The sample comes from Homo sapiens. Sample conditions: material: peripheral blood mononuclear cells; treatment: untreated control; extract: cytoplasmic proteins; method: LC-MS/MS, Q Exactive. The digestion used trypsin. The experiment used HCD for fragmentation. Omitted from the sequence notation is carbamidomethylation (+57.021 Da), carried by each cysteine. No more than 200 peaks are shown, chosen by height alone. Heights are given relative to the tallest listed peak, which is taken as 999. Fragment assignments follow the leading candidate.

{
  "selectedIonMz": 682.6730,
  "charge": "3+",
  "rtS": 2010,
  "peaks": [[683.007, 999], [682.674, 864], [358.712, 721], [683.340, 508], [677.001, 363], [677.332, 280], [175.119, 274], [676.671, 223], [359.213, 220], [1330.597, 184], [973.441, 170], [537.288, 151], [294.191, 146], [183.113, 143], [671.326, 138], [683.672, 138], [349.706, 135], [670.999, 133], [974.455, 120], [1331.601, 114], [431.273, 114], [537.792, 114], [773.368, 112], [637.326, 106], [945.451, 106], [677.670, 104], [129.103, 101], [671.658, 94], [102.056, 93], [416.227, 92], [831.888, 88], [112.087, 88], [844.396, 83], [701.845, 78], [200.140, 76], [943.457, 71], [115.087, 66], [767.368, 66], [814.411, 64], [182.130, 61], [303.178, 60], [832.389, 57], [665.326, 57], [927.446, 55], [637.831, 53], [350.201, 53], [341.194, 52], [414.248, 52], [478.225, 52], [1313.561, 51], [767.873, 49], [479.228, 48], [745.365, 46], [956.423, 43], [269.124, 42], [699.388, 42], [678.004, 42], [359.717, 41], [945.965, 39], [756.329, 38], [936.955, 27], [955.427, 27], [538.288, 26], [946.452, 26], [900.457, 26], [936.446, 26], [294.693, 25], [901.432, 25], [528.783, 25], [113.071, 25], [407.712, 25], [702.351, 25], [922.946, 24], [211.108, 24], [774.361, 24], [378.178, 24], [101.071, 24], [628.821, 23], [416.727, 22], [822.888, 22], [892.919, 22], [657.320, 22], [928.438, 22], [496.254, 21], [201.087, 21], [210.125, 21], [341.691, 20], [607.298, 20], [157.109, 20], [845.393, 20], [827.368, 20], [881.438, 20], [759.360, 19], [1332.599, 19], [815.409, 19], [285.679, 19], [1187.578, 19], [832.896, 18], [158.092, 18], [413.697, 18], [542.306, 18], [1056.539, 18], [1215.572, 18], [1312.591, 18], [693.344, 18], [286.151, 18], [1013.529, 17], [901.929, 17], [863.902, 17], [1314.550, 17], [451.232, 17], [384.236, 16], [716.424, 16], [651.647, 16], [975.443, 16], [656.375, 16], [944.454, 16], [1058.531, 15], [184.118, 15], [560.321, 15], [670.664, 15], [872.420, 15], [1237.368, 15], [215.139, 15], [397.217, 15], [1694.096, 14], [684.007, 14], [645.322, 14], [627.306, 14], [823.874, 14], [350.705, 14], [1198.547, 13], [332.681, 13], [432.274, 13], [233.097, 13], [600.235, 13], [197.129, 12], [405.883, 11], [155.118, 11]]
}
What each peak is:
683.007	p+++ isotope
682.674	p+++
358.712	y5++
683.340	p+++ 2nd isotope
677.001	p-NH3+++
677.332	p-NH3+++ isotope
175.119	y1+
676.671	p-H2O+++
359.213	y5++ isotope
1330.597	b11+
973.441	b8+
537.288	y8++
294.191	y4++
683.672	p+++ 3rd isotope
349.706	y5-H2O++
1331.601	b11+ isotope
431.273	y3+
537.792	y8++ isotope
773.368	b6+
637.326	y10++
945.451	a8+
677.670	p-NH3+++ 2nd isotope
102.056	immonium E
416.227	y6++
831.888	y13++
112.087	immonium R-NH3
844.396	b7+
701.845	y11++
200.140	a2+
943.457	y7-NH3+
767.368	y12++
814.411	y6-NH3+
303.178	y2+
832.389	y13++ isotope
927.446	b15-H2O++
637.831	y10++ isotope
350.201	y5-NH3++
414.248	y3-NH3+
478.225	b8-H2O++
1313.561	b11-NH3+
767.873	y12++ isotope
745.365	a6+
956.423	b8-NH3+
699.388	y5-NH3+
678.004	p-NH3+++ 3rd isotope
359.717	y5++ 2nd isotope
756.329	b6-NH3+
936.955	b15++ isotope
955.427	b8-H2O+
538.288	y8++ 2nd isotope
946.452	a8+ isotope
936.446	b15++
294.693	y4++ isotope
901.432	y14-NH3++
528.783	y8-NH3++
407.712	y6-NH3++
702.351	y11++ isotope
211.108	b2-NH3+
378.178	b6-H2O++
101.071	a1+
628.821	y10-NH3++
416.727	y6++ isotope
822.888	y13-H2O++
496.254	b4-NH3+
201.087	internal-EA
210.125	b2-H2O+
157.109	y1-H2O+
845.393	b7+ isotope
827.368	b7-NH3+
1332.599	b11+ 2nd isotope
815.409	y6-NH3+ isotope
285.679	y4-NH3++
1187.578	a10+
832.896	y13++ 2nd isotope
158.092	y1-NH3+
413.697	b7-H2O++
542.306	internal-ERKQ
1056.539	y8-NH3+
1215.572	b10+
1312.591	b11-H2O+
693.344	y11-NH3++
286.151	y2-NH3+
901.929	y14-NH3++ isotope
863.902	b14-NH3++
384.236	b3+
716.424	y5+
944.454	y7-NH3+ isotope
872.420	b14++
350.705	y5-NH3++ isotope
1198.547	b10-NH3+
432.274	y3+ isotope
Rank 1: QVREMEAELEDERKQR
How sure: 99%
Mods: none | Formula: C82H140N28O31S | Theoretical neutral mass: 2044.9960 Da | Precursor error: +0.6 ppm | Protein match: Myosin-9 (MYH9, P35579) | Precursor neutral mass: 2044.997 Da